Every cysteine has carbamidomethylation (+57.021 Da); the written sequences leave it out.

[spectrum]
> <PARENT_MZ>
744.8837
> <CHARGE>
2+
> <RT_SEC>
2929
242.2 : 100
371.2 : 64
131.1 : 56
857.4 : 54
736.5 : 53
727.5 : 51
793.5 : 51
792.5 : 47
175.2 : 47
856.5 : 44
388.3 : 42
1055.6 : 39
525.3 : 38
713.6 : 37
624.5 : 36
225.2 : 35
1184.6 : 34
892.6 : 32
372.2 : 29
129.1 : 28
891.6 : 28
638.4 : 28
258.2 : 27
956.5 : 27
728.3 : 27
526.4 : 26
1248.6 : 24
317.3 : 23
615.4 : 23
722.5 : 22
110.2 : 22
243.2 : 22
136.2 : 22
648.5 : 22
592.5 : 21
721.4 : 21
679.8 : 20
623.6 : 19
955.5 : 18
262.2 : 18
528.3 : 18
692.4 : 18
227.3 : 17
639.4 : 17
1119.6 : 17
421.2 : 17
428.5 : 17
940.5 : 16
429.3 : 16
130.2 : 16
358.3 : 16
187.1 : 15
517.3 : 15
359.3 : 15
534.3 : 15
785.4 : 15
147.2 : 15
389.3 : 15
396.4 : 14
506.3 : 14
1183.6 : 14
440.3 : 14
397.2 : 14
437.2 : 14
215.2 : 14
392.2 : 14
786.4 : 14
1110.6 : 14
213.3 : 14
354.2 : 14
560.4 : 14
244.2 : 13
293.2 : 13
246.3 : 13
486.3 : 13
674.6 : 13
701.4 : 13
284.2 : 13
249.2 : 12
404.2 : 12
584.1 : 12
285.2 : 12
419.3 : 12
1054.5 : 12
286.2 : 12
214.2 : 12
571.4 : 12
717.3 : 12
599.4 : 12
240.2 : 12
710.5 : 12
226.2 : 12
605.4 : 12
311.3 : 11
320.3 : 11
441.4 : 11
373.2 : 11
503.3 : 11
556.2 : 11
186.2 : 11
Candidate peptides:
1. LQEYVAM(+15.99)LHAAAR, probability 99%
Elemental formula: C65H105N19O19S
Error: -1.8 ppm
Bond coverage: 11 of 12
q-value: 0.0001
Observed mass: 1487.753 Da
Peaks accounted for:
110.2 → imm(H)
136.2 → imm(Y)
175.2 → y_1+
225.2 → b_2-NH3+
242.2 → b_2+
246.3 → y_2+
317.3 → y_3+
354.2 → b_3-NH3+
371.2 → b_3+
388.3 → y_4+
389.3 → y_4+ M+1
506.3 → a_4+
517.3 → b_4-NH3+
525.3 → y_5+
534.3 → b_4+
605.4 → a_5+
615.4 → b_5-H2O+ or y_11-H2O++
624.5 → y_11++
638.4 → y_6+
785.4 → y_7+
856.5 → y_8+
955.5 → y_9+

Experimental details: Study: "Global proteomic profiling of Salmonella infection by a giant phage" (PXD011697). Sample organism: Salmonella phage SPN3US. Cells pelleted, boiled in SDS buffer, separated on 12% SDS-PAGE, each lane cut into six slices, reduced (TCEP), alkylated (iodoacetamide), trypsin digested in gel; HPLC-ESI-MS/MS on Orbitrap Fusion Lumos. The sample: material: cells; medium: M9CA medium with glucose. The proteins underwent trypsin digestion. Mass spectrometer: Orbitrap Fusion Lumos. The fragment scans are low resolution (about ±0.5 m/z).